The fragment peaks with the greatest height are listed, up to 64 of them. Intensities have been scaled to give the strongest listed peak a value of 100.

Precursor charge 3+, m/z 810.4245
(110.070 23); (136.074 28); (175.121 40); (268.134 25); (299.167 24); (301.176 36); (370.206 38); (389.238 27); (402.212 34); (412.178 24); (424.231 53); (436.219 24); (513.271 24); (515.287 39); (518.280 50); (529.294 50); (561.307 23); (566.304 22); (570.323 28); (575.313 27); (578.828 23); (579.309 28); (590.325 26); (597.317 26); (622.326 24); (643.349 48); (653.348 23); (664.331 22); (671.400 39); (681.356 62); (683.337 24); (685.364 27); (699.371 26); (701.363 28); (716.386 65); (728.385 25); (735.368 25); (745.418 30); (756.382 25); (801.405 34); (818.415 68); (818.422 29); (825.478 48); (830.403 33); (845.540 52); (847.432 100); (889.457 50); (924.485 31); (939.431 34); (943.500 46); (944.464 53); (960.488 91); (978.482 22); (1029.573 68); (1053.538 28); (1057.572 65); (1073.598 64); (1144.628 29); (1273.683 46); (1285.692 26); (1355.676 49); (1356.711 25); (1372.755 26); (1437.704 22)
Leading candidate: (+144.10)-TRQGEMPLVEALAAHYEITR
Match probability: 99%
PTMs: an iTRAQ 4-plex tag on the N-terminus
Precursor mass error: -5.7 ppm
Intensity explained: 53%
Bonds covered: 12 of 19
Measured neutral mass: 2428.252 Da
Residues whose order the peaks leave open: T1-E5, Y16-T19
Peak assignments:
Imm-H 110.070
Imm-Y 136.074
y(1) 175.121
y(7)-H2O++ 436.219
b(8)++ 529.294
b(4)-NH3 570.323
b(9)++ 578.828
b(10)++ 643.349
y(5)-NH3 664.331
y(5) 681.356
b(5)-NH3 699.371
b(5) 716.386
y(6)-NH3 801.405
y(6) 818.415
b(6)-NH3 830.403
b(6) 847.432
y(7) 889.457
b(7) 944.464
y(8) 960.488
a(8) 1029.573
b(8) 1057.572
y(9) 1073.598
y(10) 1144.628
y(11) 1273.683
b(10) 1285.692
y(12)-NH3 1355.676
b(11) 1356.711
y(12) 1372.755

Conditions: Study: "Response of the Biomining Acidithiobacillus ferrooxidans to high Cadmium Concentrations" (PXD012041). The origin of the sample is Acidithiobacillus ferrooxidans ATCC 53993. Recorded for this sample: strain: ATCC 53993; material: cells; itraq mix: control (114), adapted to 100 mM CdSO4 (115), 60 min shock in 75 mM CdSO4 (116). Protein digestion was performed with trypsin. Spectrometer: TripleTOF 5600.